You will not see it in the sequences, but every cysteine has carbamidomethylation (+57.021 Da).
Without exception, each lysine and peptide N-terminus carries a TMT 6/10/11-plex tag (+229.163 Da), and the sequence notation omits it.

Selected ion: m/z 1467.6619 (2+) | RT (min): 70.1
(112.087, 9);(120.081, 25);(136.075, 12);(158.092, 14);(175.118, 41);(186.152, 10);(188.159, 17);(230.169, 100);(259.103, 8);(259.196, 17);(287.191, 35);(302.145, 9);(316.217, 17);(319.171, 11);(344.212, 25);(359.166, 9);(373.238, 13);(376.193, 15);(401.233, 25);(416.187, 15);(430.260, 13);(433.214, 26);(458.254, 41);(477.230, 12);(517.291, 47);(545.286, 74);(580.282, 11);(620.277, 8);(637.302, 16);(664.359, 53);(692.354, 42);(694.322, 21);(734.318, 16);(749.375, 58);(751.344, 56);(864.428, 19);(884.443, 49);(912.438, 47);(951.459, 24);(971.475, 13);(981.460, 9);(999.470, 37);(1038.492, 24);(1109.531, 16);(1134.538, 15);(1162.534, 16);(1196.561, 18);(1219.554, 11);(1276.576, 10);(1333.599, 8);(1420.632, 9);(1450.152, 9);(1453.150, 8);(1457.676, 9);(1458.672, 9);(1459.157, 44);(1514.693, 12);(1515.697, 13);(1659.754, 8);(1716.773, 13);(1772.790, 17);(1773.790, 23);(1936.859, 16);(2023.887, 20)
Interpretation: GGGGSFGYSYGGGSGGGFSASSLGGGFGGGSR (prob. 99%)
PTMs: only the fixed ones
Mass error: -2.6 ppm
Intensity explained: 92%
Taxon: Homo sapiens
Order not fixed by the main ion series: G16-F18, G30-S31
Annotated peaks:
230.169: cleaved tag
545.286: b5
749.375: b7
751.344: y9
664.359: a6
884.443: a8
912.438: b8
517.291: a5
1459.157: precursor-NH3^2
692.354: b6
458.254: b4
175.118: y1
999.470: b9
287.191: b1
433.214: y5
120.081: imm F
401.233: b3
344.212: b2
1038.492: y12
951.459: y11
1773.790: y22 M+1
694.322: y8
864.428: y10
1196.561: y14
316.217: a2
259.196: a1
1772.790: y22
734.318: y9-NH3
1109.531: y13
637.302: y7
1162.534: b10
416.187: y5-NH3
1134.538: a10
376.193: y4
158.092: y1-NH3
971.475: a9
1515.697: y18 M+1
430.260: a4
373.238: a3
136.075: imm Y
1514.693: y18
1219.554: b11
319.171: y3
580.282: y6
1276.576: b12
112.087: imm R-NH3
1458.672: y17 M+1
1420.632: b14
1457.676: y17
302.145: y3-NH3
981.460: b9-H2O
359.166: y4-NH3
620.277: y7-NH3
259.103: int(GGGS)
1333.599: b13

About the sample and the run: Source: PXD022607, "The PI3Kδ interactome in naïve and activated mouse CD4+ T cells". Species sampled: Mus musculus. Sample conditions: material: CD4+ T cell blasts; extract: streptavidin affinity purification; mixed: p110δ-AviTag vs control pull-down, unstimulated vs TCR-stimulated. Digestion: trypsin. Instrument = Q Exactive Plus; fragmentation = HCD.